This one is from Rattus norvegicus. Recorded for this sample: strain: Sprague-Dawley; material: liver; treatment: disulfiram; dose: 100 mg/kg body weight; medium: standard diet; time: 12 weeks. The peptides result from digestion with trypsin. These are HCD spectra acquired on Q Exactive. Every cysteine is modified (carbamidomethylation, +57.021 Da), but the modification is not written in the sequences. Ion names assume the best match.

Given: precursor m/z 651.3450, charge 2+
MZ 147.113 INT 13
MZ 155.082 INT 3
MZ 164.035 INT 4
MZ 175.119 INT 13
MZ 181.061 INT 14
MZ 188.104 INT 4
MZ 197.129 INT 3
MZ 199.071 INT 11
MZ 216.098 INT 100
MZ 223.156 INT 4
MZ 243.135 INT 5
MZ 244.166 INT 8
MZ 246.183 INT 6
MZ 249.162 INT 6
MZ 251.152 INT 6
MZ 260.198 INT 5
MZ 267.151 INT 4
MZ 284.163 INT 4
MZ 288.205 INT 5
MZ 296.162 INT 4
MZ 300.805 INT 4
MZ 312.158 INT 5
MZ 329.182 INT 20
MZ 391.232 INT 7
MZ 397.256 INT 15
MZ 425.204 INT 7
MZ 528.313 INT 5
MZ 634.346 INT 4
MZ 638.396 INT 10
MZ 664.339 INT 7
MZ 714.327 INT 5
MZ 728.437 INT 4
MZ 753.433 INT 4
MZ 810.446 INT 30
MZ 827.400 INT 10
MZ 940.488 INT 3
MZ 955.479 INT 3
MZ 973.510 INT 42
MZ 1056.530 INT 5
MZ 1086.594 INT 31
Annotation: {"y1 +K": 147.113, "y2 +L": 260.198, "y3 +H": 397.256, "y5 +LQ": 638.396, "y7 +GD": 810.446, "y8 +Y": 973.510, "y9 +L": 1086.594, "b2 +SQ": 216.098, "b3 +L": 329.182, "b2-NH3": 199.071, "b3-NH3": 312.158, "a2": 188.104, "internal-HL-CO": 223.156, "internal-HL": 251.152}
Peptide call: SQLYGDLQHLK - confident
Modifications: none
Calculated monoisotopic mass: 1300.6776 Da
Intensity explained: 67%
Bond coverage: 7 of 10
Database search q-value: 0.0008
Source protein: Succinate dehydrogenase [ubiquinone] flavoprotein subunit, mitochondrial (Sdha, Q920L2)
Protein positions: 532-542
Stretches of unproven order: S1-Q2, G5-D6, L7-Q8